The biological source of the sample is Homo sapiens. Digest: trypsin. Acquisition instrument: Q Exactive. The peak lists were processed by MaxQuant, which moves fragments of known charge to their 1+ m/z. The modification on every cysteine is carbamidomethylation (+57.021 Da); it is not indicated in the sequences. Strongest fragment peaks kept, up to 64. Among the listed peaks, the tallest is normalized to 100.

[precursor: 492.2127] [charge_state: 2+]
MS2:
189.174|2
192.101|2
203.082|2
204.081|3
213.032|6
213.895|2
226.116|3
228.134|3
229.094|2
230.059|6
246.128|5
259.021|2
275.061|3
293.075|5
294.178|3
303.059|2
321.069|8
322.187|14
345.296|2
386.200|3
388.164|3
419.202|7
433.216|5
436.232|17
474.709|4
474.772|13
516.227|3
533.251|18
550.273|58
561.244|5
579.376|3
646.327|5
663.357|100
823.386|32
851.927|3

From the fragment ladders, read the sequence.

Given a precursor m/z of 492.2127 and a charge of 2+, the neutral mass equals 982.411 Da.

For the y series, read from the C-terminus and start from water plus a proton (19.018):
y2 322.187: +303.169 = possibly F + R (order not shown)
y3 436.232: +114.045 = N
y4 550.273: +114.041 = N
y5 663.357: +113.084 = L/I
y6 823.386: +160.029 = C(+57.02)
Whole peptide (MH+) minus the last y ion: 160.03 = C(+57.02)

Sequence with mass gaps: CCLNN[303.169]. Mass does not tell L from I, so L stands for either.

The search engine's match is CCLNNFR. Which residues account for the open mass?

FR accounts for the 303.169 gap (calc. 303.170).
Whole peptide: calculated 982.411 Da, measured 982.411.

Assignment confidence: 0.99
Peak labels:
- internal LN, 228.13
- internal NN, 229.09
- a2, 293.08
- b2-H2O, 303.06
- b2, 321.07
- y2, 322.19
- internal CLN, 388.16
- y3-NH3, 419.20
- y3, 436.23
- y4-NH3, 533.25
- y4, 550.27
- y5-NH3, 646.33
- y5, 663.36
- y6, 823.39